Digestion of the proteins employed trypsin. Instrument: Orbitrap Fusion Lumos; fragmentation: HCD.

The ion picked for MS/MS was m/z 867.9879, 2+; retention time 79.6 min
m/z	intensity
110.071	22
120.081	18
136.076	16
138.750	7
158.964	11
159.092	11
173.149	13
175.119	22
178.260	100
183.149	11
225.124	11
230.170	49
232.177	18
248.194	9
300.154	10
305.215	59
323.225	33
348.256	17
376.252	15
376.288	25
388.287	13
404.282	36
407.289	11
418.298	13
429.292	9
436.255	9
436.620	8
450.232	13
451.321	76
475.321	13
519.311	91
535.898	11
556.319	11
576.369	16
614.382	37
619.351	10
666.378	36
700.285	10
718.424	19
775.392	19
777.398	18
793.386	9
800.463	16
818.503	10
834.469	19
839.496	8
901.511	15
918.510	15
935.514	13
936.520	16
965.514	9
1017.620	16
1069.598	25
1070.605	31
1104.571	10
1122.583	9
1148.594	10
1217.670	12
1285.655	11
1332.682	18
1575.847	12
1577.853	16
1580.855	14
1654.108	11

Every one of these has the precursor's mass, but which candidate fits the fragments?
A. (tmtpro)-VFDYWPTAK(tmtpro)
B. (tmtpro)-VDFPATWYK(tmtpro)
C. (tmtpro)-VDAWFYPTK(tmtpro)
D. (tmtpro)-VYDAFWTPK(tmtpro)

Candidate B: (tmtpro)-VDFPATWYK(tmtpro). Matched b and y ions stand at 4 for A, 10 for B, 3 for C and 2 for D.

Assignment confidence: near certain, 99%
Assigned peaks: 120.081 F immonium, 136.076 Y immonium, 159.092 W immonium, 305.215 tag ion, 376.288 a1, 404.282 b1, 451.321 y1, 519.311 b2, 614.382 y2, 666.378 b3, 800.463 y3, 834.469 b5, 901.511 y4, 935.514 b6, 1069.598 y6, 1070.605 y6 isotope